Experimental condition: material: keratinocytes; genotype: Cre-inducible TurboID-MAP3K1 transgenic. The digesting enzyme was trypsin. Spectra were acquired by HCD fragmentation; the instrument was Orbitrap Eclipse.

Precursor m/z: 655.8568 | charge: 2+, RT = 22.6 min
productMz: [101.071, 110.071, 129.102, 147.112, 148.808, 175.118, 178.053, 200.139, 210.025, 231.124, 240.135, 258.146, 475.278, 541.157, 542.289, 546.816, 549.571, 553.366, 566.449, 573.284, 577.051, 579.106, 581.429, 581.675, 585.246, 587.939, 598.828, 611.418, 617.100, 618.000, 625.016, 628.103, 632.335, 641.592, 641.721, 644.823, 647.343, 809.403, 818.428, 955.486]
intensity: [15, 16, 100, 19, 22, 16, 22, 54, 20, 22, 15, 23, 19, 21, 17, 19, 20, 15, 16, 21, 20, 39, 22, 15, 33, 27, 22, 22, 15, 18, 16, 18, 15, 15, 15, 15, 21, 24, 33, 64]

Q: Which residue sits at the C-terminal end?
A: Lysine (K).

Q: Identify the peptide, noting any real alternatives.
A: NLKHSVDELQK, 0.99

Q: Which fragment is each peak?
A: y1 147.112, y5 632.335, y7 818.428, y8 955.486, y9^2 542.289, y10^2 598.828, y1-H2O 129.102, y2-NH3 258.146, b4-H2O 475.278, a2 200.139, prec-NH3^2 647.343, imm Q 101.071, imm H 110.071

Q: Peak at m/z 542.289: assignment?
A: m/z 542.289 is labelled y9^2, which refers to the last 9 residues (KHSVDELQK), charge 2+.

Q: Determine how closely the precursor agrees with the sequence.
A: A theoretical m/z of 655.8568 puts the error at 0.0 ppm.